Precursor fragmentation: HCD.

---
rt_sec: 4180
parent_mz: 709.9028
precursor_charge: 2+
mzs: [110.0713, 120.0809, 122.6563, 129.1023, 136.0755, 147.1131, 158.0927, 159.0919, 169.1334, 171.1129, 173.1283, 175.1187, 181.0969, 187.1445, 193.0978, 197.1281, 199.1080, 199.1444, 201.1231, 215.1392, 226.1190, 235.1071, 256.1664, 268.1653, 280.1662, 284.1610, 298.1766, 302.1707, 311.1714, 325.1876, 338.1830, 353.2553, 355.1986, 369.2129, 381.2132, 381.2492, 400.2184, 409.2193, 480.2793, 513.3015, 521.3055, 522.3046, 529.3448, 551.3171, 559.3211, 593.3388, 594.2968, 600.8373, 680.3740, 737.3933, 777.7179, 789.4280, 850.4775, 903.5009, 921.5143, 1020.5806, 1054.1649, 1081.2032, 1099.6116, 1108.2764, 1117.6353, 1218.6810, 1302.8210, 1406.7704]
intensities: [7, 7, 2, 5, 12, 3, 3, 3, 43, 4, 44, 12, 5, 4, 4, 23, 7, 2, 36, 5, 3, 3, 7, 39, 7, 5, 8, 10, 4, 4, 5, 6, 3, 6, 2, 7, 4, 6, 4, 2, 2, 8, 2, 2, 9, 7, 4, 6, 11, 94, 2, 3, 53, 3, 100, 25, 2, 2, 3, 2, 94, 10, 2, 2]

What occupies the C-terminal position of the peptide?
R, that is, arginine.

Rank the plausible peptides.
SLTPVALGSALAYR (confidence 99%)

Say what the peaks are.
136.0755 -> imm. Y; 158.0927 -> y1-NH3; 169.1334 -> internal PV-CO; 171.1129 -> internal VA; 173.1283 -> a2; 175.1187 -> y1; 181.0969 -> internal TP-H2O; 187.1445 -> internal LT-CO; 197.1281 -> internal PV; 199.1080 -> internal TP; 201.1231 -> b2; 215.1392 -> internal LT; 235.1071 -> internal AY; 256.1664 -> internal ALA; 268.1653 -> internal PVA; 280.1662 -> internal TPV-H2O; 284.1610 -> b3-H2O; 298.1766 -> internal TPV; 302.1707 -> b3; 338.1830 -> y2; 369.2129 -> internal TPVA; 381.2132 -> b4-H2O; 381.2492 -> internal PVAL; 409.2193 -> y3; 480.2793 -> b5-H2O; 522.3046 -> y4; 551.3171 -> b6-H2O; 559.3211 -> y11^2+; 593.3388 -> y5; 600.8373 -> y12-H2O^2+; 680.3740 -> y6; 737.3933 -> y7; 850.4775 -> y8; 903.5009 -> y9-H2O; 921.5143 -> y9; 1020.5806 -> y10; 1117.6353 -> y11; 1218.6810 -> y12

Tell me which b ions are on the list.
b2 and b3.

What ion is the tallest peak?
m/z 921.5143 is labelled y9, which refers to the last 9 residues (ALGSALAYR), charge 1+.

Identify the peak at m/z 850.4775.
The ion observed at m/z 850.4775 is y8. It represents the last 8 residues (LGSALAYR), charge 1+.